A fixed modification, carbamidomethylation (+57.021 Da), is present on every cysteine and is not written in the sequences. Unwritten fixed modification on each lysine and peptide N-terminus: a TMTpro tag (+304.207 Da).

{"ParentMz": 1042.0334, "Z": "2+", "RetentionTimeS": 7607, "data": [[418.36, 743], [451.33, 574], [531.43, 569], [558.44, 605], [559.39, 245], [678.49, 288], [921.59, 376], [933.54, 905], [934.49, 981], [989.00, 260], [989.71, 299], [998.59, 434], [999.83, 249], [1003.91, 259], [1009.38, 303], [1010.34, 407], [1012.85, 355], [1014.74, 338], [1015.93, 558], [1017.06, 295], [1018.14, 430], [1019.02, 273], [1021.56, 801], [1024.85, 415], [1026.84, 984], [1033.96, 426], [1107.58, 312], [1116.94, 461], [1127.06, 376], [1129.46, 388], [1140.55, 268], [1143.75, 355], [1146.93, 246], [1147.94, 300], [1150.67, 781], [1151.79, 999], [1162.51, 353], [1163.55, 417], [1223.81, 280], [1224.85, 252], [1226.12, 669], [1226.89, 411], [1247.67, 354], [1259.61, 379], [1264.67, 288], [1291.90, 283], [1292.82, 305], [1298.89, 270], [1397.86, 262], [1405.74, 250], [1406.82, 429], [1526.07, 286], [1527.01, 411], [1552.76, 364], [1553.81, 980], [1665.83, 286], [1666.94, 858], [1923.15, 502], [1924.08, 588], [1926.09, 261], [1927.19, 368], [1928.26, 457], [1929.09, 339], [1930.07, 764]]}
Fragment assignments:
| m/z | ion |
|---|---|
| 558.44 | y4 |
| 933.54 | y7 |
| 1162.51 | y9 |
| 1405.74 | y11 |
| 1552.76 | y12 |
| 1665.83 | y13 |
| 418.36 | b1 |
| 531.43 | b2 |
| 678.49 | b3 |
| 921.59 | b5 |
| 1150.67 | b7 |
| 559.39 | y4 iso1 |
Candidates:
1) LIFNENDFVEGYYR: 0.99
PTMs: only the fixed ones
Chemical formula: C91[13C]7H140N20[15N]2O28
Theoretical neutral mass: 2082.0383 Da
Mass error: +6.7 ppm
Explained intensity: 20%
Cleavages seen: 6 of 13
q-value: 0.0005
Taxon: Homo sapiens
Precursor neutral mass: 2082.052 Da
Stretches of unproven order: N4-E5, N6-D7, F8-E10, G11-R14

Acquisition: Species of origin: Homo sapiens. Experimental condition: strain: Ramos; material: cells. The protease used was trypsin. How were the ions fragmented? By CID. Low-resolution MS/MS; allow 0.5 m/z on fragment masses.